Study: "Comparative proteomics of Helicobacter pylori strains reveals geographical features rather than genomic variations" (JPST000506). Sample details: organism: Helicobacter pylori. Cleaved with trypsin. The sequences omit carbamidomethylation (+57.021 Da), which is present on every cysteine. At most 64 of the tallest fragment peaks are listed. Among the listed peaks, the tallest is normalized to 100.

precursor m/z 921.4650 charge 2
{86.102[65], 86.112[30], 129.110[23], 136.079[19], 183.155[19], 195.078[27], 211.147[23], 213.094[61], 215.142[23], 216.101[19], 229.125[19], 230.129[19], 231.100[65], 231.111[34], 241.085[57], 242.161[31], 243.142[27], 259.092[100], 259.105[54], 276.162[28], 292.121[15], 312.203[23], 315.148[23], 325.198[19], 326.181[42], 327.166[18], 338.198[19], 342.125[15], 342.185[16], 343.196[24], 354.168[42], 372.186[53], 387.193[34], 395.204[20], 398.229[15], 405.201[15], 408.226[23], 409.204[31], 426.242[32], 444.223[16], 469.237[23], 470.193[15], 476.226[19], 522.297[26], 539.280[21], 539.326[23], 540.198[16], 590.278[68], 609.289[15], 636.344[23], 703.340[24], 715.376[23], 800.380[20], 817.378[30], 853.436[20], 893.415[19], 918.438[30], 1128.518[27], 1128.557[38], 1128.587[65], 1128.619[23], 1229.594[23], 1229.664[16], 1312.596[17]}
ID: EEILQTPLTNLNAEEK
Probability correct: 99%
Modifications: none; Formula: C79H132N20O30; Error: -14.3 ppm; Share of listed intensity explained: 39%; Cleavages seen: 11 of 15; Species: Helicobacter pylori; Precursor neutral mass: 1840.915 Da
Peak identities:
276.162	y2 +EK
405.201	y3 +E
476.226	y4 +A
590.278	y5 +N
703.340	y6 +L
817.378	y7 +N
918.438	y8 +T
1128.587	y10 +PL
1229.664	y11 +T
259.092	b2 +EE
372.186	b3 +I
387.193	y3-18
800.380	y7-17
241.085	b2-18
354.168	b3-18
231.100	a2
327.166	internal QTP
343.196	internal LQT
539.326	internal PLTNL